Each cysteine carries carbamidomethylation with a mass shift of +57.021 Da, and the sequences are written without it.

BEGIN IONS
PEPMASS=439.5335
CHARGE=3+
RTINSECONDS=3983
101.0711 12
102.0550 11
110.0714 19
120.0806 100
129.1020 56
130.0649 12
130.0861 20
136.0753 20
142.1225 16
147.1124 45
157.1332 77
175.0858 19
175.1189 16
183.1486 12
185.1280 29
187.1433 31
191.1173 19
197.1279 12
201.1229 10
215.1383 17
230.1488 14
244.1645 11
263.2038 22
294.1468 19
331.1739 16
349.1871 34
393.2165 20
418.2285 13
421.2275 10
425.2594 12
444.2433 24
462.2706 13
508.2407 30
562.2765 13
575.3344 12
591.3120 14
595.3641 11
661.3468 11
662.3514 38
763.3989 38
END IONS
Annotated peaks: imm(F) at 120.0806, y1-18 at 129.1020, y1-17 at 130.0861, y1 at 147.1124, a2 at 157.1332, b2 at 185.1280, y2-64 at 230.1488, y2 at 294.1468, y3 at 393.2165, y4-64 at 444.2433, y4 at 508.2407, y5-64 at 591.3120
Possible sequences:
#1 ALDTM[Oxidation]NFDVM[Oxidation]K (confidence 0.99)
PTMs: oxidation on M5 and oxidation on M10
Precursor mass error: -0.1 ppm
Bond coverage: 5 of 10
Protein: Polyadenylate-binding protein (Pabpc4, Q6PHQ9)
Location: 68-78
Organism: Mus musculus
Residues the ladder does not order: A1-L2, D3-F7

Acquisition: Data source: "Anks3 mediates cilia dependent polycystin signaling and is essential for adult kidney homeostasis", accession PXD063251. This one is from Mus musculus. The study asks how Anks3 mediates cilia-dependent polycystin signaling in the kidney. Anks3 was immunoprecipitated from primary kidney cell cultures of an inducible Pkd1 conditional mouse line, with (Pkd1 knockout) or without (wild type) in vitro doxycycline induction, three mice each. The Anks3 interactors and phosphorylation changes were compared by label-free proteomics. Sample conditions: strain: Pkd1 flox/flox; Pax8rtTA; TetOCre; material: primary kidney cell culture; extract: anti-Anks3 immunoprecipitate, 75 kDa gel band. Protease: trypsin. Instrument of acquisition: Q Exactive Plus.